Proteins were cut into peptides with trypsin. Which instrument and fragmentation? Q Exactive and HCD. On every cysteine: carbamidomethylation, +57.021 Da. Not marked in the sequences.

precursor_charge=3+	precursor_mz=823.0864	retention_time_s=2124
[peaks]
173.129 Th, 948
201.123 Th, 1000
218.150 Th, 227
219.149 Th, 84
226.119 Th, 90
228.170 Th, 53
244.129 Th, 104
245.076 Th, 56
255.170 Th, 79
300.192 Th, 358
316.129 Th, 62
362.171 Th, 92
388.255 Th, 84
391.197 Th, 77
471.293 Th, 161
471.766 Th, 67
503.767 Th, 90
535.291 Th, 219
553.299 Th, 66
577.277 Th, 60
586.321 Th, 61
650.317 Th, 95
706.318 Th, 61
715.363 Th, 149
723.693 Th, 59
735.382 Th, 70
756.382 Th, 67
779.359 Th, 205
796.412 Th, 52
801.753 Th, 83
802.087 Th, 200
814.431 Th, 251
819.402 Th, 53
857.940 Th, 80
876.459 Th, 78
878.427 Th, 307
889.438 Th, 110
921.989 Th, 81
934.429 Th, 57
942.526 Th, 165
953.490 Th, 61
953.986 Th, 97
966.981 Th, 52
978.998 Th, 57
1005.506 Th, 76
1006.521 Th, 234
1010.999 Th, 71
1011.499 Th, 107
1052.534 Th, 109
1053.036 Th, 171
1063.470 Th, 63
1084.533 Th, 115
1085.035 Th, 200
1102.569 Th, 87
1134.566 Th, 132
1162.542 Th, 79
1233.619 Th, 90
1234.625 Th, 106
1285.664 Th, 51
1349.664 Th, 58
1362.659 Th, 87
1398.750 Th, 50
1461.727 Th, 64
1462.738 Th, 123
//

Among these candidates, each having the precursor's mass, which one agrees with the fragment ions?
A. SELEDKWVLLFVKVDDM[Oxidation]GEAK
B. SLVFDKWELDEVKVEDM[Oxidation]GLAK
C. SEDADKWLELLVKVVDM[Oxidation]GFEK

Answer: B

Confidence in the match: 0.99
Interpreted peaks: 218.15: y2, 388.26: y4, 535.29: y5, 650.32: y6, 779.36: y7, 878.43: y8, 1006.52: y9, 503.77: y9^2+, 553.30: y10^2+, 1234.63: y11, 1349.66: y12, 1462.74: y13, 889.44: y15^2+, 953.49: y16^2+, 1011.00: y17^2+, 1084.53: y18^2+, 756.38: y19^3+, 201.12: b2, 300.19: b3, 876.46: b7, 1005.51: b8, 1233.62: b10, 1362.66: b11, 1461.73: b12, 966.98: b16^2+, 471.29: y5-CH4SO, 586.32: y6-CH4SO, 715.36: y7-CH4SO, 814.43: y8-CH4SO, 942.53: y9-CH4SO, 471.77: y9-CH4SO^2+, 1285.66: y12-CH4SO, 1398.75: y13-CH4SO, 979.00: y17-CH4SO^2+, 1052.53: y18-CH4SO^2+, 173.13: a2, 801.75: prec-CH4SO^3+, 228.17: internal-VK, 244.13: internal-DK, 245.08: internal-DE, 316.13: internal-WE, 362.17: internal-VFD, 391.20: internal-FDK, 577.28: internal-FDKW, 802.09: prec-CH4SO^3+ isotope, 953.99: y16^2+ isotope, 1011.50: y17^2+ isotope, 1053.04: y18-CH4SO^2+ isotope, 1085.04: y18^2+ isotope